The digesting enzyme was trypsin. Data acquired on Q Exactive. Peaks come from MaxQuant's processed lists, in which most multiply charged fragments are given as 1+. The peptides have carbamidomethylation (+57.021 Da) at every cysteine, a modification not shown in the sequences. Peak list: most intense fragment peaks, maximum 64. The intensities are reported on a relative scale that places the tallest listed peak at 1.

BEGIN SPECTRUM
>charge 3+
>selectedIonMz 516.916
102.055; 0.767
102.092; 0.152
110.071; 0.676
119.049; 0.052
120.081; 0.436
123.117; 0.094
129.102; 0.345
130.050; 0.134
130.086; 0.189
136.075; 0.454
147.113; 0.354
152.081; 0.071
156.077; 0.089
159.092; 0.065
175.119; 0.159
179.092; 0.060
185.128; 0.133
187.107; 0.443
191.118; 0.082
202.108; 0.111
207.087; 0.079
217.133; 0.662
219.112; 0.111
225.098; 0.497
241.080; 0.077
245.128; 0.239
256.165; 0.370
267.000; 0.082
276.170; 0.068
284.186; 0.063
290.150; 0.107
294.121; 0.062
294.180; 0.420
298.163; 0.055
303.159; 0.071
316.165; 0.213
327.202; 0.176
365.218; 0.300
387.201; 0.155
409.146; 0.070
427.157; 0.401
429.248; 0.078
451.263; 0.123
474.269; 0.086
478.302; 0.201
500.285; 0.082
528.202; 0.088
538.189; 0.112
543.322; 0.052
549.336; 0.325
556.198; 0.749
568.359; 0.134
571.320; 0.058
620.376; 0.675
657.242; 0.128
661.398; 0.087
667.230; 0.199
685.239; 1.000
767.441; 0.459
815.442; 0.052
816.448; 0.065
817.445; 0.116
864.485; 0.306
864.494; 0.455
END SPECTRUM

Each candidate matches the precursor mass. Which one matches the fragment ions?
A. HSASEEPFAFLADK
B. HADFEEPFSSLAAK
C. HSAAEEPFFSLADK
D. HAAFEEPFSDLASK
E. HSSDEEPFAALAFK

Answer: E
Matched b and y fragment ions: 2 for A, 1 for B, 2 for C, 1 for D and 12 for E.

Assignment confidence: confident, 99%
Annotated peaks:
| m/z | ion |
|---|---|
| 102.055 | imm E |
| 110.071 | imm H |
| 120.081 | imm F |
| 129.102 | y1-H2O |
| 130.086 | y1-NH3 |
| 147.113 | y1 |
| 185.128 | internal AL |
| 191.118 | internal FA-CO |
| 207.087 | b2-H2O |
| 217.133 | internal PF-CO |
| 219.112 | internal FA |
| 225.098 | b2 |
| 245.128 | internal PF |
| 256.165 | internal AAL |
| 276.170 | y2-H2O |
| 290.150 | internal FAA |
| 294.121 | b3-H2O |
| 294.180 | y2 |
| 316.165 | internal PFA |
| 327.202 | internal AALA |
| 365.218 | y3 |
| 387.201 | internal PFAA |
| 409.146 | b4-H2O |
| 427.157 | b4 |
| 478.302 | y4 |
| 500.285 | internal PFAAL |
| 528.202 | a5 |
| 538.189 | b5-H2O |
| 549.336 | y5 |
| 556.198 | b5 |
| 571.320 | internal PFAALA |
| 620.376 | y6 |
| 657.242 | a6 |
| 667.230 | b6-H2O |
| 685.239 | b6 |
| 767.441 | y7 |
| 864.494 | y8 |